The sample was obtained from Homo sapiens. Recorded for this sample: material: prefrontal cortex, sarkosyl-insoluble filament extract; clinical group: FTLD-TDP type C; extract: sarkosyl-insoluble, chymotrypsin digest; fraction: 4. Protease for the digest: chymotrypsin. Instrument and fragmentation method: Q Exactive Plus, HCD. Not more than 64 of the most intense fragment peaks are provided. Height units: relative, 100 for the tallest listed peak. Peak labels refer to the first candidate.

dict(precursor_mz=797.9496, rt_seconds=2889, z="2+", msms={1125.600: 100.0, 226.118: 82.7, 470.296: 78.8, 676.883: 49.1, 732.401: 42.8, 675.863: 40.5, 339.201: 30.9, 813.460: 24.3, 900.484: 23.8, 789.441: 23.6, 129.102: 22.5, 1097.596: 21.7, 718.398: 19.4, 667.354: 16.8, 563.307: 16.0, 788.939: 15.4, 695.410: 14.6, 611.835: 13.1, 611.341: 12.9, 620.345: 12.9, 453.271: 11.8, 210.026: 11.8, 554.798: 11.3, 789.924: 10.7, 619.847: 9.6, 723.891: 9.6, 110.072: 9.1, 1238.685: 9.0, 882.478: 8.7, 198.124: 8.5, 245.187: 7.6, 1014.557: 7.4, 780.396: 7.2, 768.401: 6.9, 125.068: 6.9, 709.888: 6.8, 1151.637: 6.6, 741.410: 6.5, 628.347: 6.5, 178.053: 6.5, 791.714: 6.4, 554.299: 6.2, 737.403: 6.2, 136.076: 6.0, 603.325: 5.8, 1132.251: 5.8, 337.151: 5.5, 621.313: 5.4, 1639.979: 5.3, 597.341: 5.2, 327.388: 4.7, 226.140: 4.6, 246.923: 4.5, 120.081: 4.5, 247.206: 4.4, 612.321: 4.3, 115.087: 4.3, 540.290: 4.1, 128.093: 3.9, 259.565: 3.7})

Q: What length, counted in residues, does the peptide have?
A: Peptide length = 15 residues.

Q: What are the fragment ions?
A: {"245.187": "y(2) +LL", "470.296": "y(4) +PQ", "695.410": "y(6) +PQ", "676.883": "y(13) 2+", "741.410": "y(14) 2+ +E", "628.347": "b(6)", "813.460": "b(8) +GK", "900.484": "b(9) +S", "1125.600": "b(11) +PQ", "563.307": "b(11) 2+", "611.835": "b(12) 2+ +P", "675.863": "b(13) 2+ +Q", "732.401": "b(14) 2+ +L", "453.271": "y(4)-NH3", "667.354": "b(7)-H2O", "882.478": "b(9)-H2O", "554.299": "b(11)-H2O 2+", "554.798": "b(11)-NH3 2+", "603.325": "b(12)-NH3 2+", "723.891": "b(14)-NH3 2+", "788.939": "prec-H2O 2+", "789.441": "prec-NH3 2+", "198.124": "internal PQ-CO", "226.118": "internal PQ", "339.201": "internal PQL"}

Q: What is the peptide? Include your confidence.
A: IEARASGKSPQPQLL - 99%

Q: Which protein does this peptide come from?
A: Leucine--tRNA ligase, mitochondrial (LARS2, Q15031), residues 703 to 717.

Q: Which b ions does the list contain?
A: b6, b8, b9, b11, b12, b13 and b14.

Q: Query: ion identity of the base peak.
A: That peak, m/z 1125.600, is b(11): the first 11 residues (IEARASGKSPQ), charge 1+.

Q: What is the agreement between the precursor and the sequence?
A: From the calculated m/z, 797.9492, an error of +0.5 ppm follows.